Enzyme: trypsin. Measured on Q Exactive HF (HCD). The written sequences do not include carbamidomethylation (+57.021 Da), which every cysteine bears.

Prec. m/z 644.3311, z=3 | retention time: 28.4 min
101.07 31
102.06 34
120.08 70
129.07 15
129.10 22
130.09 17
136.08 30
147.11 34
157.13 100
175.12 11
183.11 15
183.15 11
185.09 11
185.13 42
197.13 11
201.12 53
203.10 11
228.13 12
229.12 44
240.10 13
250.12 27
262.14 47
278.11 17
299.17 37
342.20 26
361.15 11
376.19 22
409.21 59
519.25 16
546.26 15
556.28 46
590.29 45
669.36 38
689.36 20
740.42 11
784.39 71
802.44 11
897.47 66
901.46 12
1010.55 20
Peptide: ALNYTTEQILDLFFDK, firm
Modifications: none
Molecular formula: C90H135N19O28
Theoretical neutral mass: 1929.9724 Da
Precursor mass error: -0.5 ppm
Matched intensity: 83%
Bond coverage: 10 of 15
Assignments: 101.07 = Imm-Q, 102.06 = Imm-E, 120.08 = Imm-F, 129.10 = y1-H2O, 130.09 = y1-NH3, 136.08 = Imm-Y, 147.11 = y1, 157.13 = a2, 185.09 = TT-H2O internal, 185.13 = b2, 201.12 = LD-CO internal, 203.10 = TT internal, 228.13 = LN internal, 229.12 = LD internal, 250.12 = NY-CO internal, 262.14 = y2, 278.11 = NY internal, 299.17 = b3, 342.20 = ILD internal, 376.19 = DLF internal, 409.21 = y3, 546.26 = b5-NH3, 556.28 = y4, 669.36 = y5, 784.39 = y6, 897.47 = y7, 1010.55 = y8